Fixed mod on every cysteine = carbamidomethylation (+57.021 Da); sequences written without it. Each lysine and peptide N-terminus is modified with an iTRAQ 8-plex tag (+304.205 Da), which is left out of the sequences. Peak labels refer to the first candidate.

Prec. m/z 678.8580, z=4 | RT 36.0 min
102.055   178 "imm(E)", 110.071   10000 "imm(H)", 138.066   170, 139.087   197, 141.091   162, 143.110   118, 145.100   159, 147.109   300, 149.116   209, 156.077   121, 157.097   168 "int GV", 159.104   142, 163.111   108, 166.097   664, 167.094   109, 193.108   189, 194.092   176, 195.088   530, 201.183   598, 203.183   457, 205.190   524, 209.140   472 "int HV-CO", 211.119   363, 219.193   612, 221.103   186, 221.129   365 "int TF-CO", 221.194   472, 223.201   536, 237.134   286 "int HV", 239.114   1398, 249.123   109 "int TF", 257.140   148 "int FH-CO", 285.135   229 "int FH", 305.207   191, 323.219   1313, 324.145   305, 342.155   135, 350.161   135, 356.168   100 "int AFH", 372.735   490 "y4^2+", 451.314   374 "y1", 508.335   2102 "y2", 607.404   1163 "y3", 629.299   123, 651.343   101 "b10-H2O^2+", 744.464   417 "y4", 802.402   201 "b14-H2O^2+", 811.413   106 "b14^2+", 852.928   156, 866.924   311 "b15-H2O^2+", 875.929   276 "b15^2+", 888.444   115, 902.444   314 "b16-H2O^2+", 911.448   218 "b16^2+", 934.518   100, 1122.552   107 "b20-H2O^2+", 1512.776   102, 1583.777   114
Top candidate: HTFSGVASVESASGEAFHVGK (0.90)
Modifications: only the fixed ones
Calculated monoisotopic mass: 2711.4129 Da
Error: -3.7 ppm
Matched intensity: 62%
Bonds covered: 7 of 20
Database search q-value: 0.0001
Order not fixed by the main ion series: H1-G14

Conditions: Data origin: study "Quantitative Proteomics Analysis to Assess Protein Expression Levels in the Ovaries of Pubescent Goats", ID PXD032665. Taxonomy: Capra hircus. Sample details: strain: Anhui white goat; material: ovary; itraq mix: prepubertal and pubertal ovaries. The digestion used trypsin. The instrument used was Q Exactive HF.